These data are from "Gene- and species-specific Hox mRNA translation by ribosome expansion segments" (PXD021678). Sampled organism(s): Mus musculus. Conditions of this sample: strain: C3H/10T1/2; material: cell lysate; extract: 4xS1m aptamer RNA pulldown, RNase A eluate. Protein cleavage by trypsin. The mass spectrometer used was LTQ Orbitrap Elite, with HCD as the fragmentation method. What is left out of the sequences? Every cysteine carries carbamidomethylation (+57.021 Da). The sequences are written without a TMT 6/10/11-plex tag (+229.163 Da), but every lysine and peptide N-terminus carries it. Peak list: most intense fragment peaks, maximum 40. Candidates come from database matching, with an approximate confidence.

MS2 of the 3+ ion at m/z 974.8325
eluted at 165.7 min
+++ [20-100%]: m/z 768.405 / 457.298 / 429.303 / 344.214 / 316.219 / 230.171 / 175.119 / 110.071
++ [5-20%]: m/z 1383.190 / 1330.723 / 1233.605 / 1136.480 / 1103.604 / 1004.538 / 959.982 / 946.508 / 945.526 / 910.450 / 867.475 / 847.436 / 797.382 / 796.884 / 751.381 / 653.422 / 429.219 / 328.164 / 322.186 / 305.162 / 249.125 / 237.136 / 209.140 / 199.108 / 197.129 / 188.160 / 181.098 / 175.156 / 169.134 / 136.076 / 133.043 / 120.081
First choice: NIPVYECERSDVQVHVPTFTFR, probability 0.99
Formula: C128[13C]4H201N34[15N]O38S; Monoisotopic mass: 2921.4697 Da; Explained intensity: 92%; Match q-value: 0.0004; Order not fixed by the main ion series: P3-V4, Y5-E6, C7-D11, V12-Q13, P17-T20
Interpreted peaks:
m/z 175.119: y1
m/z 322.186: y2
m/z 768.405: y6
m/z 867.475: y7
m/z 1004.538: y8
m/z 1103.604: y9
m/z 1330.723: y11
m/z 1233.605: y20++
m/z 344.214: b1
m/z 457.298: b2
m/z 653.422: b4
m/z 945.526: b6
m/z 796.884: b11++
m/z 910.450: b13++
m/z 959.982: b14++
m/z 305.162: y2-NH3
m/z 751.381: y6-NH3
m/z 316.219: a1
m/z 429.303: a2
m/z 169.134: internal PV-CO
m/z 181.098: internal PT-H2O
m/z 197.129: internal PV
m/z 199.108: internal PT
m/z 209.140: internal VH-CO
m/z 237.136: internal VH
m/z 249.125: internal TF
m/z 110.071: imm. H
m/z 120.081: imm. F
m/z 133.043: imm. C(cam)
m/z 136.076: imm. Y
m/z 230.171: cleaved tag
m/z 797.382: b11++ iso1